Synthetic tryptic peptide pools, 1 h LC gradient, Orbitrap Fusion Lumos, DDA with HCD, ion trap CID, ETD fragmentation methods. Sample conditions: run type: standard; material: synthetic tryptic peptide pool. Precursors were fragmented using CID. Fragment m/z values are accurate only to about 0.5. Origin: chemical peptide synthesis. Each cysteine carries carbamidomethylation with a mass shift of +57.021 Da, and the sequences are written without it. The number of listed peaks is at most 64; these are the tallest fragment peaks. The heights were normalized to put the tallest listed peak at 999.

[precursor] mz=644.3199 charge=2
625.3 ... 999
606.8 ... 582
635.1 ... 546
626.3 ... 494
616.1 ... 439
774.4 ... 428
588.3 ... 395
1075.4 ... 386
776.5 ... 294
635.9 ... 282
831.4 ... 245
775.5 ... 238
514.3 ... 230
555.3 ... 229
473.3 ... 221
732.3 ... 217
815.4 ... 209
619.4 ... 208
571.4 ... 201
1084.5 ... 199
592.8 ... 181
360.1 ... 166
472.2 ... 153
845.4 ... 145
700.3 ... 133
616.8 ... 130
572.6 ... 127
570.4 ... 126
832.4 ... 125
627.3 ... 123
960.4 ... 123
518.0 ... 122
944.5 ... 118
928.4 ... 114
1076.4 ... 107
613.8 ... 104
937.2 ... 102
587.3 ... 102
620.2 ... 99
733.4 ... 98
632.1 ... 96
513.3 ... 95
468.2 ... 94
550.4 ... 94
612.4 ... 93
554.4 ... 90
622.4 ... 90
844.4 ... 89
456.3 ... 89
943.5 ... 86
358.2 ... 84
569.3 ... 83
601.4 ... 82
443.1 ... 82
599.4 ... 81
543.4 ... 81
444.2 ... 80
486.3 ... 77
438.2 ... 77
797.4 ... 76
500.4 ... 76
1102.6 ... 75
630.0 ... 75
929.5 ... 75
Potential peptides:
#1 VLDDAWDLRGAG	0.99
PTMs: none | Molecular formula: C56H86N16O19 | Monoisotopic mass: 1286.6255 Da | Cleavages seen: 9 of 11 | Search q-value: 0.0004
What each peak is: 360.1 -> y4 | 443.1 -> b4 | 473.3 -> y5 | 486.3 -> a5 | 514.3 -> b5 | 588.3 -> y6 | 606.8 -> b11^2 | 635.1 -> parent-18^2 | 700.3 -> b6 | 774.4 -> y7 | 775.5 -> y7 iso1 | 797.4 -> b7-18 | 815.4 -> b7 | 845.4 -> y8 | 928.4 -> b8 | 929.5 -> b8 iso1 | 960.4 -> y9 | 1075.4 -> y10 | 1076.4 -> y10 iso1 | 1084.5 -> b9